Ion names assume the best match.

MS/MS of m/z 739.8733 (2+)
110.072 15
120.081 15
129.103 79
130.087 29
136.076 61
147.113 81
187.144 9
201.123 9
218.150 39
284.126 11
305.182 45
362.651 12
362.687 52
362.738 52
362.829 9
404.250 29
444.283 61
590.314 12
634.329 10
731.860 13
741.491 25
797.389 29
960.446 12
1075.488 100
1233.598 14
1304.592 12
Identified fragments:
m/z 129.10: y1-H2O
m/z 130.09: y1-NH3
m/z 136.08: imm Y
m/z 147.11: y1
m/z 201.12: y2-NH3
m/z 218.15: y2
m/z 305.18: y3
m/z 404.25: y4
m/z 634.33: b5
m/z 797.39: b6
m/z 960.45: b7
m/z 1075.49: b8
Call: RYNLSYYDVSAK [0.99]
Formula: C67H99N17O21
Calculated mass: 1477.7201 Da
Explained intensity: 63%
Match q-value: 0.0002
Protein: GTP-binding nuclear protein Ran (ranA, P33519)
Location: 137-148
Measured neutral mass: 1477.732 Da
Order taken from the database: R1-S5

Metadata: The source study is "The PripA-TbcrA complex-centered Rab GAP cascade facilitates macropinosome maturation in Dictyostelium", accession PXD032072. This one is from Dictyostelium discoideum. Proteins were proteolysed with trypsin. Mass spectrometer Q Exactive, fragmentation HCD.